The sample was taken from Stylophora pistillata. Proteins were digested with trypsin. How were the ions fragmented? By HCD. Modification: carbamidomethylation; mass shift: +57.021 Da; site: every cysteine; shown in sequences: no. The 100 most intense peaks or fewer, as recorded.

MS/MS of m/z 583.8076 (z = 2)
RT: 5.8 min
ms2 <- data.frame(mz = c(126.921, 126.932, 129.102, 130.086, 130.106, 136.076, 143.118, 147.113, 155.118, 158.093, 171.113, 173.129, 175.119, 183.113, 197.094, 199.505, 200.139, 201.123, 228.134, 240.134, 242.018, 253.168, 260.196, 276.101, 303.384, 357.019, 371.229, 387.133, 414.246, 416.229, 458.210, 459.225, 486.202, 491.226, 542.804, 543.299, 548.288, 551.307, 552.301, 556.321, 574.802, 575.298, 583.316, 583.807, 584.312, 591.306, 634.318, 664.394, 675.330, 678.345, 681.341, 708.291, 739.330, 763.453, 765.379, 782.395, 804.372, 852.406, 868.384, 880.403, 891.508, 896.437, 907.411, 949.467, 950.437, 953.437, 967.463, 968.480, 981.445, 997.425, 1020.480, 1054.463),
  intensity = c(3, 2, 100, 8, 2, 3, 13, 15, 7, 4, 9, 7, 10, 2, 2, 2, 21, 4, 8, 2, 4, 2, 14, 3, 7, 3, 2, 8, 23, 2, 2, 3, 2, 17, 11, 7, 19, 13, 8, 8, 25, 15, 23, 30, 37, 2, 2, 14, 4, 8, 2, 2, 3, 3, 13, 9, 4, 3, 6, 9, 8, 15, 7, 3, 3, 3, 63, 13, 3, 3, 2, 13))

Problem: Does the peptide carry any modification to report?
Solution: None.

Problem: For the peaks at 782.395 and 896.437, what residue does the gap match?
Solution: The difference is 114.042, which corresponds to asparagine (N), residue mass 114.043.

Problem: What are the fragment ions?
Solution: 129.102 (y1-H2O); 130.086 (y1-NH3); 130.106 (y1-H2O isotope); 136.076 (imm Y); 147.113 (y1); 183.113 (b2-NH3); 200.139 (b2); 253.168 (b3-H2O); 260.196 (y2); 371.229 (y3-H2O); 548.288 (y9(2+)); 552.301 (y4); 574.802 (parent-H2O(2+)); 583.807 (parent(2+)); 584.312 (parent(2+) isotope); 681.341 (y5); 765.379 (y6-NH3); 782.395 (y6); 896.437 (y7); 907.411 (b8); 949.467 (y8-H2O); 950.437 (y8-NH3); 967.463 (y8); 1020.480 (b9)

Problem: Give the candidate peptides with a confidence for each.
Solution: AKANTEYELK (0.99)